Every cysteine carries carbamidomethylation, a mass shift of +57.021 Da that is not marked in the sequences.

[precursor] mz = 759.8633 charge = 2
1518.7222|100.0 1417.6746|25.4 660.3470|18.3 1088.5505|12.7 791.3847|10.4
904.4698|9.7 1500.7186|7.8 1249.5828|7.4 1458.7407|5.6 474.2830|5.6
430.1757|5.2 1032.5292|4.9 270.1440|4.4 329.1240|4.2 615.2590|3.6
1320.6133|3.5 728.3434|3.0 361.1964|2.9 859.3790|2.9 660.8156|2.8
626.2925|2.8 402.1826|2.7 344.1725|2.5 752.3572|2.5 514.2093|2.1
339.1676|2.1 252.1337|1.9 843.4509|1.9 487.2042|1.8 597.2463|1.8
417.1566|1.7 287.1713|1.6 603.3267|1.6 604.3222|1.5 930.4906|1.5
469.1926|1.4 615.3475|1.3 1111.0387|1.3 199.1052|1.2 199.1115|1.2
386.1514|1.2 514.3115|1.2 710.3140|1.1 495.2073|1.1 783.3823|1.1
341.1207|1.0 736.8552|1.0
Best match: TPACGQLMGELWR
P(correct): 99%
Could also be: nothing close
Modified residues: only the fixed ones | Chemical formula: C65H103N19O19S2 | Precursor error: +0.1 ppm | Explained intensity: 81% | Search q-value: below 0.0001 | From protein: N-succinylglutamate 5-semialdehyde dehydrogenase 1 (astD1, Q9AAL5) | Residues: 162-174 | Organism: Caulobacter vibrioides | Measured neutral mass: 1517.712 Da
Interpreted peaks: 199.11 is b2, 252.13 is b3-H2O, 270.14 is b3, 344.17 is y2-NH3, 361.20 is y2, 386.15 is int PACG, 402.18 is a4, 417.16 is int ACGQ, 430.18 is b4, 469.19 is b5-H2O, 474.28 is y3, 487.20 is b5, 514.21 is int PACGQ, 597.25 is b6-H2O, 603.33 is y4, 615.26 is b6, 660.35 is y5, 660.82 is y11^2, 728.34 is b7, 791.38 is y6, 859.38 is b8, 904.47 is y7, 1032.53 is y8, 1249.58 is y10, 1320.61 is y11, 1417.67 is y12, 1518.72 is p

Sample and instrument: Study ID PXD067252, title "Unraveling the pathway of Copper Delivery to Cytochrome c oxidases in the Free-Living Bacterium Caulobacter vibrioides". Sample: Caulobacter vibrioides NA1000. Sample details: strain: NA1000; material: whole cells. The proteins underwent trypsin digestion. Spectrometer: timsTOF Pro.